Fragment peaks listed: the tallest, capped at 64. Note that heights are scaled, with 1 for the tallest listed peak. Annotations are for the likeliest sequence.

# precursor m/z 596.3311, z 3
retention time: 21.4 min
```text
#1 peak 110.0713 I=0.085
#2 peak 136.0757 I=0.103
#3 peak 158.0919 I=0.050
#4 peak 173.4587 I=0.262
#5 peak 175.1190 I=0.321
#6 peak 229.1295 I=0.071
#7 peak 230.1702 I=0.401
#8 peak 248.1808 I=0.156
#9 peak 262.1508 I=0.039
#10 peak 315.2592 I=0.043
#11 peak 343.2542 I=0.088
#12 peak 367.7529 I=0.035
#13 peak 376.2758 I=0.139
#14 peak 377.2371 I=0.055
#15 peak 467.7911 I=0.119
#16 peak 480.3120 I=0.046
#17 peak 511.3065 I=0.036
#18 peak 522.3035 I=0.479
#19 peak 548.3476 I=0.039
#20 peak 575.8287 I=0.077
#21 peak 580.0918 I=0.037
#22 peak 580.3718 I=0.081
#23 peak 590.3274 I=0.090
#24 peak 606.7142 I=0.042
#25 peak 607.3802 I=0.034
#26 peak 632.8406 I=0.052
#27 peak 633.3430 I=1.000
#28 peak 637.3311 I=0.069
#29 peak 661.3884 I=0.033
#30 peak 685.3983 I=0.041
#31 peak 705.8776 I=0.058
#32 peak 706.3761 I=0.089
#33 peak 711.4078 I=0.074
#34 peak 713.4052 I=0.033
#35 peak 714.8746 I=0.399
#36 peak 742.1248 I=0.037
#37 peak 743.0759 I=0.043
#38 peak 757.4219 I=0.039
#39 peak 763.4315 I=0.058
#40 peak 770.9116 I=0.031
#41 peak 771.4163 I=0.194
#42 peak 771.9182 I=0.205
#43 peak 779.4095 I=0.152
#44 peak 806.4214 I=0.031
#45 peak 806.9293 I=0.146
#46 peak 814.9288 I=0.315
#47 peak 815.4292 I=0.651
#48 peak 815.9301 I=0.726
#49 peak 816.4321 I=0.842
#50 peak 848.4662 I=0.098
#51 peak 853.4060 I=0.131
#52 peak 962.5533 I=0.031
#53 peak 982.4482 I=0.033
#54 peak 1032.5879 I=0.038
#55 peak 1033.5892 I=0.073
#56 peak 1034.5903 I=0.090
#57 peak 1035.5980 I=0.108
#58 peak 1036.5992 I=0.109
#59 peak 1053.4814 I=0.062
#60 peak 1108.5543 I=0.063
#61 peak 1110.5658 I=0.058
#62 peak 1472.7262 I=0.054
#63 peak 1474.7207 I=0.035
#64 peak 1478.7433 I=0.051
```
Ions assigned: 175.1190 = y1 +R, 522.3035 = y4 +YLA, 637.3311 = y5 +D, 853.4060 = y7 +SE, 982.4482 = y8 +E, 1053.4814 = y9 +A, 705.8776 = y10^2+ +K[+229.1629], 377.2371 = b1 +[+229.1629]-F, 367.7529 = b2^2+ +K[+229.1629], 467.7911 = b4^2+ +AE, 511.3065 = b5^2+ +S, 575.8287 = b6^2+ +E, 633.3430 = b7^2+ +D, 714.8746 = b8^2+ +Y, 771.4163 = b9^2+ +L, 806.9293 = b10^2+ +A, 158.0919 = y1-NH3, 229.1295 = y2-NH3, 590.3274 = parent-H2O^3+, 136.0757 = immonium Y, 230.1702 = intact tag, 706.3761 = y10^2+ 13C, 771.9182 = b9^2+ 13C
Peptide call: [+229.1629]-FK[+229.1629]AESEDYLAR
Confidence: high, 99%
PTMs: a TMT 6/10/11-plex tag on the N-terminus and a TMT 6/10/11-plex tag on K2
Chemical formula: C75[13C]8H129N17[15N]2O24
Calculated monoisotopic mass: 1785.9667 Da
Precursor error: +2.7 ppm
Share of listed intensity explained: 46%
Bonds covered: 10 of 10
Protein: Cilia- and flagella-associated protein 46 (CFAP46, Q8IYW2)
Neutral mass: 1785.971 Da

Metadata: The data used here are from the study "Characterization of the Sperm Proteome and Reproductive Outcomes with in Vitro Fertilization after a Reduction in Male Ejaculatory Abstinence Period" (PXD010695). The sample material stems from Homo sapiens. Recorded for this sample: material: sperm from semen; clinical group: normal. The proteins were cleaved with trypsin. Mass spectrometer Orbitrap Fusion, fragmentation HCD.